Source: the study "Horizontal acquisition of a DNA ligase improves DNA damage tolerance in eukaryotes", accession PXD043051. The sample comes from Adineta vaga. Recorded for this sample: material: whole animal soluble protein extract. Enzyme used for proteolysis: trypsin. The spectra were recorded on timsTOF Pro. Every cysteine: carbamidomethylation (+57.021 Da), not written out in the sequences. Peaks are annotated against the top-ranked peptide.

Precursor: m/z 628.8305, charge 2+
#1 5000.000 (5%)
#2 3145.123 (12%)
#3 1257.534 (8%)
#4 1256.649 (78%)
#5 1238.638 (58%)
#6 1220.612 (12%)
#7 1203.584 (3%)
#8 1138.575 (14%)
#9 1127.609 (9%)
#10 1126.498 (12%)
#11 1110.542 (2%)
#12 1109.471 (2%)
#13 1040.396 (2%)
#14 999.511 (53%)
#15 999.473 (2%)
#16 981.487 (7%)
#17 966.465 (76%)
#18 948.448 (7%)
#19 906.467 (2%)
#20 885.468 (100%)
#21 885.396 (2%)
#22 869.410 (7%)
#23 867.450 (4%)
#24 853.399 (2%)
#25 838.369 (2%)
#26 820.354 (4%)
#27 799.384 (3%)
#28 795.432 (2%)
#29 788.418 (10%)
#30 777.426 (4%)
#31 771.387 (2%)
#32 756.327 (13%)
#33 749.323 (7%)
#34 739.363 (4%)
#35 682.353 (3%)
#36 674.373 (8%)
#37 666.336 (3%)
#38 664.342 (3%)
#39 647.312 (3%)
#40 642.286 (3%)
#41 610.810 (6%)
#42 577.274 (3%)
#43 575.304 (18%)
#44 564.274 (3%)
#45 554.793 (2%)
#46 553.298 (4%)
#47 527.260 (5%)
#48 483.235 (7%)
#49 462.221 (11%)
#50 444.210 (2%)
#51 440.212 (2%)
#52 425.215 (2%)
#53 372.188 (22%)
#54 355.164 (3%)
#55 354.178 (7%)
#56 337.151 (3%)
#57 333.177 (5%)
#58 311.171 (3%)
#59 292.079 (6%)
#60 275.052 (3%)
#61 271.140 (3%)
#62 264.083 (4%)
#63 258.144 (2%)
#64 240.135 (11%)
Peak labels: b2-H2O = 240.135, b2 = 258.144, internal-PNV = 311.171, y3 = 333.177, b3-H2O = 354.178, b3-NH3 = 355.164, b3 = 372.188, internal-NPNV = 425.215, y4-H2O = 444.210, y4 = 462.221, internal-PNVIE = 553.298, y5 = 575.304, b6-H2O = 664.342, y6 = 674.373, b6 = 682.353, y7-NH3 = 771.387, b7-H2O = 777.426, y7 = 788.418, b7 = 795.432, y8-H2O = 867.450, y8 = 885.468, b8-H2O = 906.467, y9 = 999.511, b10 = 1110.542, y10 = 1127.609, precursor = 1256.649
Putative peptide: EKNPNVIEGEK
Est. probability: 99%
PTMs: none; Elemental formula: C53H89N15O20; Calculated monoisotopic mass: 1255.6408 Da; Error: +4.5 ppm; Share of listed intensity explained: 54%; Order taken from the database: G9-E10
Likely also present: MCPINDHGDAK [z=2] - b2 = 292.079, y5 = 527.260, y6 = 642.286, y7 = 756.327, y8 = 869.410, y9 = 966.465, b9 = 1040.396, y10 = 1126.498